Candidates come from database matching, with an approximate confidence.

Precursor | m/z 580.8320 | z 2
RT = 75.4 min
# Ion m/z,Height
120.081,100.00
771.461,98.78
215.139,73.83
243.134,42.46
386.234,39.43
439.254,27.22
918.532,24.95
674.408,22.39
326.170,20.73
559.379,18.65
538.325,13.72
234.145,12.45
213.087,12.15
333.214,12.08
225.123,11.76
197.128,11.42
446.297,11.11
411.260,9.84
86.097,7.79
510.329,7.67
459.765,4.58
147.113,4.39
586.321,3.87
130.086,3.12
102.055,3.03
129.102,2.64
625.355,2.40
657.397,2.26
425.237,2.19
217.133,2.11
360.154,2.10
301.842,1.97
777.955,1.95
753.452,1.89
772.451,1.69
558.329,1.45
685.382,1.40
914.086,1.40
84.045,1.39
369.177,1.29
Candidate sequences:
1. ELFPDLLVSK (firm)
Modifications: none | Calculated monoisotopic mass: 1159.6489 Da | Precursor mass error: +0.5 ppm | Share of listed intensity explained: 92% | Bonds covered: 8 of 9 | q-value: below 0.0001 | Source protein: Enoyl reductase (ER) domain-containing protein (SMACR_00250, A0A8S9A423) | Position in protein: 417-426 | Stretches of unproven order: E1-L2
Peaks accounted for:
ion	m/z
imm(E-18)	84.045
imm(L/I)	86.097
a1	102.055
imm(F)	120.081
y1-18	129.102
y1-17	130.086
y1	147.113
PD internal	213.087
a2	215.139
b2-18	225.123
y2	234.145
b2	243.134
PDL internal	326.170
y3	333.214
FPD internal	360.154
y7^2	386.234
PDLL internal	439.254
y4	446.297
y8^2	459.765
PDLLV internal	538.325
y5	559.379
PDLLVS internal	625.355
y6	674.408
y7-18	753.452
y7	771.461
y8	918.532

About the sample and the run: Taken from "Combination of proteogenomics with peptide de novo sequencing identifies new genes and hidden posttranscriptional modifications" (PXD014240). Origin (species): Sordaria macrospora. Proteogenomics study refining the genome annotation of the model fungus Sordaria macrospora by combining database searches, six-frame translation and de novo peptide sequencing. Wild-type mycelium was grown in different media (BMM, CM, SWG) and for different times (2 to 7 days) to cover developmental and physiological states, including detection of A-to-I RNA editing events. Conditions of this sample: strain: R19027 (wild type); genotype: wild type; genome: PRJNA391581; material: mycelium; time: 7 days; medium: BMM liquid medium; method: trypsin digestion, pH 8. The protease used was trypsin.